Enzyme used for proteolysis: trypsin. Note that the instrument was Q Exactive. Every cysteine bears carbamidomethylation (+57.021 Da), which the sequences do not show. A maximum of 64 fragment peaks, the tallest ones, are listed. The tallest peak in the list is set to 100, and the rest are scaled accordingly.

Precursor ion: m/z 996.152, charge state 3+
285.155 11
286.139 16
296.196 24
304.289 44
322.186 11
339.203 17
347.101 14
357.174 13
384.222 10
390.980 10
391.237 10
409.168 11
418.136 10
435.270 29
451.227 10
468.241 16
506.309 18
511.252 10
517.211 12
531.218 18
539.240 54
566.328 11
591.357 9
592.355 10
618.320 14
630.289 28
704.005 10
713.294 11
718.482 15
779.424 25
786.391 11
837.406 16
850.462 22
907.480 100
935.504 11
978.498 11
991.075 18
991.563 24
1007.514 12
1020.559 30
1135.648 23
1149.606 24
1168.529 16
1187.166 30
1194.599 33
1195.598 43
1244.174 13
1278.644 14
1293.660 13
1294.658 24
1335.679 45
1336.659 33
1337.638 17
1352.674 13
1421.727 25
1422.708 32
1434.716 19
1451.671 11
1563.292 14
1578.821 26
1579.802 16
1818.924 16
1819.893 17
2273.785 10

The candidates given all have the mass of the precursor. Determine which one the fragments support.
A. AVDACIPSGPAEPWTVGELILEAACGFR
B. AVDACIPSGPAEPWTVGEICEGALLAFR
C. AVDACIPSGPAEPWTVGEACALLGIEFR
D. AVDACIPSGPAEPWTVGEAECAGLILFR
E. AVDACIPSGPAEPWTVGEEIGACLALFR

Which one? E, AVDACIPSGPAEPWTVGEEIGACLALFR.

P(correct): 0.99
Ion assignments: 286.139: b3, 322.186: y2, 347.101: DAC internal, 357.174: b4, 435.270: y3, 506.309: y4, 517.211: b5, 630.289: b6, 779.424: y6, 850.462: y7, 907.480: y8, 1020.559: y9, 1149.606: y10, 1168.529: b12, 1278.644: y11, 1335.679: y12, 1434.716: y13, 1451.671: b14, 1818.924: y16